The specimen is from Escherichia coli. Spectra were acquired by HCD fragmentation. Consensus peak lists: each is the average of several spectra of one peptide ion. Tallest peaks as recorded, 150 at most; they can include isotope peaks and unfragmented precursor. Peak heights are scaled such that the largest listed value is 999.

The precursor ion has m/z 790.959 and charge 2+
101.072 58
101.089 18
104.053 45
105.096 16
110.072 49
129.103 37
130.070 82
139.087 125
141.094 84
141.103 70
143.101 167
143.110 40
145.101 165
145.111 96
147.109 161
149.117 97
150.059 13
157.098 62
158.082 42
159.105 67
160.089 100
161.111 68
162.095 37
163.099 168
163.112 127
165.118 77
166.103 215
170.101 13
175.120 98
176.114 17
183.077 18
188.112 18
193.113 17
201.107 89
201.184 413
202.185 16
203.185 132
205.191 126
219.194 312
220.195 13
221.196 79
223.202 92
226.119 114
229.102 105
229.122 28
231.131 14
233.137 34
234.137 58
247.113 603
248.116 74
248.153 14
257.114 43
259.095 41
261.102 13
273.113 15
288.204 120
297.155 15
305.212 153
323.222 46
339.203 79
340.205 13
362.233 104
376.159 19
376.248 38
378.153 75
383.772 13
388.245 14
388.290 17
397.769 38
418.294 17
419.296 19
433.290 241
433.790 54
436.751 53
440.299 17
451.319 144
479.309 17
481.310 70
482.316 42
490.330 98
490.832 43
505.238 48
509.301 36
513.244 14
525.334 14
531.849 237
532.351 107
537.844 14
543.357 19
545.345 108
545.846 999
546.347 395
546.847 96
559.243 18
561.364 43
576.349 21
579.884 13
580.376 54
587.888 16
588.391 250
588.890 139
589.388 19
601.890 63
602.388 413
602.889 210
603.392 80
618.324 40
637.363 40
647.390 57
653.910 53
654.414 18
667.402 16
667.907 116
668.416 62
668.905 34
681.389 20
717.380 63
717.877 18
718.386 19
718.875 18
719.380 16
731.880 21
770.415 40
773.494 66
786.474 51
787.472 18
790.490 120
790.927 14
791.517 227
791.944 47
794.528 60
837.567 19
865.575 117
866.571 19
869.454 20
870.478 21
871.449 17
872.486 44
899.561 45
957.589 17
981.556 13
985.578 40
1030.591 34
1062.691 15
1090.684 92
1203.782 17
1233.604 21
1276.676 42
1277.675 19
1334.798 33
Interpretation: (itraq8)-GK(itraq8)APQIMPM
Confidence: 99%
Modified residues: an iTRAQ 8-plex tag on the N-terminus and an iTRAQ 8-plex tag on K2; Elemental formula: C56[13C]14H121N17[15N]2O17S2; Monoisotopic mass: 1579.9040 Da; Share of listed intensity explained: 35%; Residues whose order the peaks leave open: P4-Q5
Peak assignments: b5^2 (545.85), y2 (247.11), b6^2 (602.39), b5^2 13C (546.35), b6^2 13C (602.89), whole tag (305.21), b3 (865.58), b7^2 (667.91), y2-18 (229.10), b1 (362.23), b5^2 13C2 (546.85), b5 (1090.68), b6^2 13C2 (603.39), int. PQI (339.20), y3 (378.15), y2 13C (248.12), b7^2 13C (668.42), b2 (794.53), imm Q (101.07), imm M (104.05), b7 (1334.80), a3 (837.57), b3 13C (866.57), b6 (1203.78), a5 (1062.69), int. APQ (297.16), int. PQI 13C (340.21), y1 (150.06)